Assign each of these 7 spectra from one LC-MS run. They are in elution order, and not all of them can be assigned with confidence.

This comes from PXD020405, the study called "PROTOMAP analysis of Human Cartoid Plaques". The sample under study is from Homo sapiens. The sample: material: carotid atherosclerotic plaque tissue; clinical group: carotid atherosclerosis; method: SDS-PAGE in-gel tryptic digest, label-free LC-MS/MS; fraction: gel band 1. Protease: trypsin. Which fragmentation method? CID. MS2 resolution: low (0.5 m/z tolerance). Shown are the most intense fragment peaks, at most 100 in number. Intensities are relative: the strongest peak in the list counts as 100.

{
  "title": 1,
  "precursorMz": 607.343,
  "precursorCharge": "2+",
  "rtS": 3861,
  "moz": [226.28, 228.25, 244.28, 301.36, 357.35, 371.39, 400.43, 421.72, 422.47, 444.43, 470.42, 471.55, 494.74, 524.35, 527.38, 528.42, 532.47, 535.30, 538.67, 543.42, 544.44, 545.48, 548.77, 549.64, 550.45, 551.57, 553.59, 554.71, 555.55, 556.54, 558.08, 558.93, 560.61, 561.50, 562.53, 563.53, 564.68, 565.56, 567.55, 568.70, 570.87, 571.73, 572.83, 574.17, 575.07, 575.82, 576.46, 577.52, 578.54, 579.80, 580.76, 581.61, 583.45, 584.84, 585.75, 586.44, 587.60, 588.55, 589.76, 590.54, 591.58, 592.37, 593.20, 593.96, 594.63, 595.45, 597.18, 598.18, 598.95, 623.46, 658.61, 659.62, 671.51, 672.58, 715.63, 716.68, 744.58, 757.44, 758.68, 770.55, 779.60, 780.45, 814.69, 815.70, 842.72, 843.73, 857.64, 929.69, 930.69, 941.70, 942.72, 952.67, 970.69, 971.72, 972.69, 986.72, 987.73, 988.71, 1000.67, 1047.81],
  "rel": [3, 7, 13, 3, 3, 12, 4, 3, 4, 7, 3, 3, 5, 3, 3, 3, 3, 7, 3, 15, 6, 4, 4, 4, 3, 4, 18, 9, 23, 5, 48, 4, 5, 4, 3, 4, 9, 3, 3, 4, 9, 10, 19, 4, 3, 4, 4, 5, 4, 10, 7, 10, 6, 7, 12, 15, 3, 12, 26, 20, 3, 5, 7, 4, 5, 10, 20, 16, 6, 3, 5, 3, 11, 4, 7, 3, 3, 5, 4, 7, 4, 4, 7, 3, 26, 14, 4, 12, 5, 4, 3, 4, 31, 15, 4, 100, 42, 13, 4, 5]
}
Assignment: VKGD(+57.02)VDVSLPK (prob. 0.50); or VKGDVD(+57.02)VSLPK (prob. 0.20)
The doubt is over which residue is modified.
Labelled peaks, assuming the first: 244.28 y2, 357.35 y3, 444.43 y4, 543.42 y5, 658.61 y6, 929.69 y8, 986.72 y9, 558.08 y10^2, 228.25 b2, 671.51 b6, 770.55 b7, 857.64 b8, 970.69 b9, 226.28 y2-H2O, 952.67 b9-H2O, 544.44 y5 isotope, 672.58 b6 isotope, 930.69 y8 isotope, 971.72 b9 isotope, 987.73 y9 isotope

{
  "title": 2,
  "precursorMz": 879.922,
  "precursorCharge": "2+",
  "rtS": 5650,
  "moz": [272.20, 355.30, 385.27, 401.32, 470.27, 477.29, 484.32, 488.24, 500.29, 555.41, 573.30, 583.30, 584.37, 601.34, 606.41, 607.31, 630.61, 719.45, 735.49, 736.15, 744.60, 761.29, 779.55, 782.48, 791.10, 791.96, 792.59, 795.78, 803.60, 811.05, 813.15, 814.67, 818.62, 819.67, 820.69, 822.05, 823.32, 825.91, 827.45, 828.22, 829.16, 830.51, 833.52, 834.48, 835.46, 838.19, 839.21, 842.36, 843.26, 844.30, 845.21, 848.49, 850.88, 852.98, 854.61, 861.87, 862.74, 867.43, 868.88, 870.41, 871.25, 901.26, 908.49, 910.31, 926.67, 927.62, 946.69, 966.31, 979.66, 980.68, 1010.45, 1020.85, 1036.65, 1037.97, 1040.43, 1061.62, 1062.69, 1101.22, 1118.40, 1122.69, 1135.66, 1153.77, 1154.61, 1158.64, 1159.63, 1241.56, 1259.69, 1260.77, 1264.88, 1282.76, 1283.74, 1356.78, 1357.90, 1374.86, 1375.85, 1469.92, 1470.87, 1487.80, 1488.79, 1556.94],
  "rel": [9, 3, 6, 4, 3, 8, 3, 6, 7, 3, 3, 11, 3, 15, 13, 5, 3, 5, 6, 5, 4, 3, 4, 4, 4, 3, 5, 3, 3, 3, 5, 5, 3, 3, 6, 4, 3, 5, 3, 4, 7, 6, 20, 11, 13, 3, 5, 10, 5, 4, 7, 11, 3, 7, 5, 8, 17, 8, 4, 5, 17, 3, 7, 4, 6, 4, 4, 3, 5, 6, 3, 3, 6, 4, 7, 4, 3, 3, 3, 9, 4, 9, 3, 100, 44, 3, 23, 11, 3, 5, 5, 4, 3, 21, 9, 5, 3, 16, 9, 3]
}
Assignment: VD(+57.02)IDTPDINIEGSEGK (prob. 0.55); or (+57.02)-VDIDTPDINIEGSEGK (prob. 0.15)
The doubt is over which residue is modified.
Labelled peaks, assuming the first: 477.29 y5, 606.41 y6, 719.45 y7, 833.52 y8, 1061.62 y10, 1158.64 y11, 1259.69 y12, 1374.86 y13, 1487.80 y14, 830.51 y15^2, 272.20 b2, 385.27 b3, 500.29 b4, 601.34 b5, 926.67 b8, 1153.77 b10, 1282.76 b11, 1356.78 y13-H2O, 583.30 b5-H2O, 908.49 b8-H2O, 1135.66 b10-H2O, 573.30 a5, 871.25 precursor-H2O^2, 607.31 y6 isotope, 834.48 y8 isotope, 927.62 b8 isotope, 1154.61 b10 isotope, 1159.63 y11 isotope, 1260.77 y12 isotope, 1283.74 b11 isotope, 1357.90 y13-H2O isotope, 1375.85 y13 isotope, 1488.79 y14 isotope

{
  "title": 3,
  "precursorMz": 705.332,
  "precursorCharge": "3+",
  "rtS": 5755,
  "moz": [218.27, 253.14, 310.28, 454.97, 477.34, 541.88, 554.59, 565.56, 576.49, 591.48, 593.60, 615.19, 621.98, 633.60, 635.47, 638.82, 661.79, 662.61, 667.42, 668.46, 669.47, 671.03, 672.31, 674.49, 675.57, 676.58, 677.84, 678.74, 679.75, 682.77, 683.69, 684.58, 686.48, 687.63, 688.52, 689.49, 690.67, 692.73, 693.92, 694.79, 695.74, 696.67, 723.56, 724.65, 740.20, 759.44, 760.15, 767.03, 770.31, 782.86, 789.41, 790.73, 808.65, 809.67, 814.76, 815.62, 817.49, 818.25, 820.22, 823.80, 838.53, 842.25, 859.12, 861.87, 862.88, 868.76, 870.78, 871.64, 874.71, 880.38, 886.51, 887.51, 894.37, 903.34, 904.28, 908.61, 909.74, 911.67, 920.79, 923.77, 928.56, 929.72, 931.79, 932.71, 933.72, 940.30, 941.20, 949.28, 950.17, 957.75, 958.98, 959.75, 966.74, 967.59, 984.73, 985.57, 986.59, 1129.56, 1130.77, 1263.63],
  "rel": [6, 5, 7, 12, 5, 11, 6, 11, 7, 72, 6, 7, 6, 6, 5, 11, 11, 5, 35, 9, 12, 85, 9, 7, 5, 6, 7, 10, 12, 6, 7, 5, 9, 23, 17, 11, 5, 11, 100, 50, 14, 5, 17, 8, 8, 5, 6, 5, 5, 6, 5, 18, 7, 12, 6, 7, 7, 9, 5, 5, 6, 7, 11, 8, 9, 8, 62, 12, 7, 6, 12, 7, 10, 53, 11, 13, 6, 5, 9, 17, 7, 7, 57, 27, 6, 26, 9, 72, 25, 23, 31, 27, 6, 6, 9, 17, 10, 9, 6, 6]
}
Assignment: DHGE(+57.02)TAFAVYDKFSVGDAK (prob. 0.35); or DH(+57.02)GETAFAVYDKFSVGDAK (prob. 0.15); or D(+57.02)HGETAFAVYDKFSVGDAK (prob. 0.15); or (+57.02)-DHGETAFAVYDKFSVGDAK (prob. 0.05)
The doubt is over which residue is modified.
Labelled peaks, assuming the first: 218.27 y2, 576.49 y6, 723.56 y7, 966.74 y9, 1129.56 y10, 565.56 y10^2, 759.44 y14^2, 903.34 y16^2, 931.79 y17^2, 667.42 y18^3, 253.14 b2, 310.28 b3, 815.62 b7, 886.51 b8, 985.57 b9, 1263.63 b11, 862.88 b15^2, 949.28 b17^2, 984.73 b18^2, 687.63 b12-H2O^2, 724.65 y7 isotope, 887.51 b8 isotope, 986.59 b9 isotope

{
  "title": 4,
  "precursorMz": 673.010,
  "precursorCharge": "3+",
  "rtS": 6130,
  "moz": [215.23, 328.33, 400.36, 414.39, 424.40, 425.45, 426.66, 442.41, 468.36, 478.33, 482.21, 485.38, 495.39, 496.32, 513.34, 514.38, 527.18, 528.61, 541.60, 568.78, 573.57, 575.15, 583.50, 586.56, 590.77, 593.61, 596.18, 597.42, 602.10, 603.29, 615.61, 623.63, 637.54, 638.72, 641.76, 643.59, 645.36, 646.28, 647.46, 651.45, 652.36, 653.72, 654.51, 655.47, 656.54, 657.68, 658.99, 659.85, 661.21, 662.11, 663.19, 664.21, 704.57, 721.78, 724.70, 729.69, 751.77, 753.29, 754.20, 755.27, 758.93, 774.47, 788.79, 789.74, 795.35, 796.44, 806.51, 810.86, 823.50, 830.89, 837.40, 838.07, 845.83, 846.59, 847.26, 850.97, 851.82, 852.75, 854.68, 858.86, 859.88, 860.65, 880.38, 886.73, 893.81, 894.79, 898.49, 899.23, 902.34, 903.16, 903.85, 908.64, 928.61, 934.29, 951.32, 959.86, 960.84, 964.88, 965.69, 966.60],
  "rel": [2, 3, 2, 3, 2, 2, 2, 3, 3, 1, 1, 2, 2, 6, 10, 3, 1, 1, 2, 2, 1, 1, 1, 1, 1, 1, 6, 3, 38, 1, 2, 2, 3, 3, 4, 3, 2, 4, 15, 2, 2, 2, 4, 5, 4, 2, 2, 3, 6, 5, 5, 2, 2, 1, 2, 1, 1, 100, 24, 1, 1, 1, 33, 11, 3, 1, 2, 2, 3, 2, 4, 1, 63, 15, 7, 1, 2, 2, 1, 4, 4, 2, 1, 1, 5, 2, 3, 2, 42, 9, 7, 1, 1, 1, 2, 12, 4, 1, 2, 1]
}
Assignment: VDINAPDVGVQGPD(+57.02)WHLK (prob. 0.40); or VDINAPD(+57.02)VGVQGPDWHLK (prob. 0.15); or VDINAPDVGVQGPDWH(+57.02)LK (prob. 0.10)
The doubt is over which residue is modified.
Labelled peaks, assuming the first: 753.29 y13^2, 788.79 y14^2, 845.83 y15^2, 902.34 y16^2, 602.10 y16^3, 959.86 y17^2, 328.33 b3, 442.41 b4, 513.34 b5, 514.38 b5 isotope

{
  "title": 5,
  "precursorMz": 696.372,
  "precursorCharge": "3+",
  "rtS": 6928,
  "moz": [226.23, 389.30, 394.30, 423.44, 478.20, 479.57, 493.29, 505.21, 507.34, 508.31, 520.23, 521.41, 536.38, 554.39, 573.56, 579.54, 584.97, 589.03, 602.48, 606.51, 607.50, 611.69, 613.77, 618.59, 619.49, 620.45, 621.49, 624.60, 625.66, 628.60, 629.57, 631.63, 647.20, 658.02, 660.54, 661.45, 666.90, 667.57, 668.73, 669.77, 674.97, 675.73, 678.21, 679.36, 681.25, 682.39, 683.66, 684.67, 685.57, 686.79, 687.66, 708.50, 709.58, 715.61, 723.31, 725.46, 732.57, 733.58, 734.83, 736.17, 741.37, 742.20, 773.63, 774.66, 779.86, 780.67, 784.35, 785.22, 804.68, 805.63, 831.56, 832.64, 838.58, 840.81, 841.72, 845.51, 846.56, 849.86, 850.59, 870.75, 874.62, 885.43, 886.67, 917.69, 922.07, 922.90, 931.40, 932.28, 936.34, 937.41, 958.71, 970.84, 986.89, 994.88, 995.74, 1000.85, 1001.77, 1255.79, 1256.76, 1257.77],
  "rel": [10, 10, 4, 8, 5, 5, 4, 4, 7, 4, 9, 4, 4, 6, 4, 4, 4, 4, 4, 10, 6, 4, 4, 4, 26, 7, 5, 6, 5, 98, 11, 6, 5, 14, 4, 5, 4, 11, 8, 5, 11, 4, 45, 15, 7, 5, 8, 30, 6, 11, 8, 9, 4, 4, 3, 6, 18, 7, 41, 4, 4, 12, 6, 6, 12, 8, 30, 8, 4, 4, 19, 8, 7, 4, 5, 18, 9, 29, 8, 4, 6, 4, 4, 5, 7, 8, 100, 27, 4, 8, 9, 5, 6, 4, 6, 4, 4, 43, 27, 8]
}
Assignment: DKYPN(+0.98)LQVIGGNVVTAAQAK (prob. 0.35)
Labelled peaks: 958.71 y10, 678.21 y14^2, 734.83 y15^2, 619.49 b5, 732.57 b6, 226.23 b2-H2O, 389.30 b3-H2O, 931.40 a8, 620.45 b5 isotope, 733.58 b6 isotope

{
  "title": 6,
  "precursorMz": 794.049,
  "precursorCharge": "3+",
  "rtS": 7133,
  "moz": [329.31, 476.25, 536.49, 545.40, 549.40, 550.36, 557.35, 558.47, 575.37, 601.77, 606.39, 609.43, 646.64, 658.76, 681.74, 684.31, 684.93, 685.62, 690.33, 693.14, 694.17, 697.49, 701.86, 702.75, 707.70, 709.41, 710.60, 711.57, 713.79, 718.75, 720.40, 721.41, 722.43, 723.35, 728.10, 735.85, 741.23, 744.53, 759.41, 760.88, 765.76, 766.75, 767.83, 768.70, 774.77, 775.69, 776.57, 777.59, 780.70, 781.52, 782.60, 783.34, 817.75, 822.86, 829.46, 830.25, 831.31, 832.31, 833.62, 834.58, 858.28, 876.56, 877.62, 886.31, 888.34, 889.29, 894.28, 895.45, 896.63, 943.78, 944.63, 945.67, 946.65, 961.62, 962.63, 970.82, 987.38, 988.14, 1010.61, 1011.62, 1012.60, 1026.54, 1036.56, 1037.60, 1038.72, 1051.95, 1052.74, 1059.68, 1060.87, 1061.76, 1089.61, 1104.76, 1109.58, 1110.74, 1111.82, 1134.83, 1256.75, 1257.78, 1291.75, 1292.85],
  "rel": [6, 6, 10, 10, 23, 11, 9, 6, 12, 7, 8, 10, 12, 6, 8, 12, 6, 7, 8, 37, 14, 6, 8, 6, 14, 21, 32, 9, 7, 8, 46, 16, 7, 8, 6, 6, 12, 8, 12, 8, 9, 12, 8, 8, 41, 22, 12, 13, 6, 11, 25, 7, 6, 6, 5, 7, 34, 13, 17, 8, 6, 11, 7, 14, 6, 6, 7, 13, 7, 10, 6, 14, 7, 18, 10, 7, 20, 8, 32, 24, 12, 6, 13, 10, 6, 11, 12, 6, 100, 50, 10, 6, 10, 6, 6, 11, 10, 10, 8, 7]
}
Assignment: IFFSDIHFGNIQQINDD(+57.02)GSR (prob. 0.45); or IFFSDIHFGNIQQIND(+57.02)DGSR (prob. 0.25)
The doubt is over which residue is modified.
Labelled peaks, assuming the first: 606.39 y5, 720.40 y6, 833.62 y7, 961.62 y8, 1089.61 y9, 545.40 y9^2, 829.46 y14^2, 886.31 y15^2, 943.78 y16^2, 987.38 y17^2, 1060.87 y18^2, 707.70 y18^3, 1291.75 b11, 646.64 b11^2, 710.60 b12^2, 774.77 b13^2, 831.31 b14^2, 888.34 b15^2, 945.67 b16^2, 765.76 b13-H2O^2, 721.41 y6 isotope, 834.58 y7 isotope, 962.63 y8 isotope, 1292.85 b11 isotope

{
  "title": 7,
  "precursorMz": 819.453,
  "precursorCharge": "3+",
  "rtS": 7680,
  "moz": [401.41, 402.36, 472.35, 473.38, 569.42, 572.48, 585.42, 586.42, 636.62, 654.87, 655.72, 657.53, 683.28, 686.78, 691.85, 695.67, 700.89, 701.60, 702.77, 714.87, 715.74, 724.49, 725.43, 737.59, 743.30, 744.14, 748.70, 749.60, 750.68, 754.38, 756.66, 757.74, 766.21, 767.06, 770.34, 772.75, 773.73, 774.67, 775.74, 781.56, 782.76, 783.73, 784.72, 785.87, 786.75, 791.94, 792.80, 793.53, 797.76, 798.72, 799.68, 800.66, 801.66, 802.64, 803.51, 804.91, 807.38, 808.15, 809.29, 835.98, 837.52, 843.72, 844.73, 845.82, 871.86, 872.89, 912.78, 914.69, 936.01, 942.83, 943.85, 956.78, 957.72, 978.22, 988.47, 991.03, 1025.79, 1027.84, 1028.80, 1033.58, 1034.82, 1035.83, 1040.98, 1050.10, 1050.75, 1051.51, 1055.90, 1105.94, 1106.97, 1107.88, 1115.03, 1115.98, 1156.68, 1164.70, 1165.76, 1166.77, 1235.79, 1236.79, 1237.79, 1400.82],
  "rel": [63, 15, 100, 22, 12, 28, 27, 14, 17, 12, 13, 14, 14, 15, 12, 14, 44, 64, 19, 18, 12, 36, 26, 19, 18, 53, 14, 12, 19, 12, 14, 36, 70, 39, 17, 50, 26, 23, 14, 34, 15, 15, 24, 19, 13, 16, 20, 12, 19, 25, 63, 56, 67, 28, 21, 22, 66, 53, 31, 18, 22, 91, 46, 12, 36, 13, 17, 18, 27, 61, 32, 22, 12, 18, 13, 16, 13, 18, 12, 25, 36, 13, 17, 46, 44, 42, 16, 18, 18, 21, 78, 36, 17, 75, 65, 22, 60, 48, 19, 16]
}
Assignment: NLETQKEIAEDELVAAEALLKK picked at isotope +1 (prob. 0.95)
Modified residues: none
Monoisotopic mass: 2454.3217 Da
Stretches of unproven order: T4-Q5, E7-I8, A9-E10, L20-K22
Labelled peaks: 572.48 y5, 701.60 y6, 772.75 y7, 843.72 y8, 942.83 y9, 1055.90 y10, 750.68 y14^2, 871.86 y16^2, 936.01 y17^2, 1050.10 y19^2, 1115.03 y20^2, 781.56 y21^3, 956.78 b8, 1156.68 b10, 636.62 b11^2, 1400.82 b12, 757.74 b13^2, 978.22 b18^2, 1034.82 b19^2, 569.42 b5-NH3, 748.70 b13-H2O^2, 700.89 b12^2 or y19^3, 807.38 y15^2 or b14^2, 702.77 y6 isotope, 773.73 y7 isotope, 844.73 y8 isotope, 943.85 y9 isotope, 957.72 b8 isotope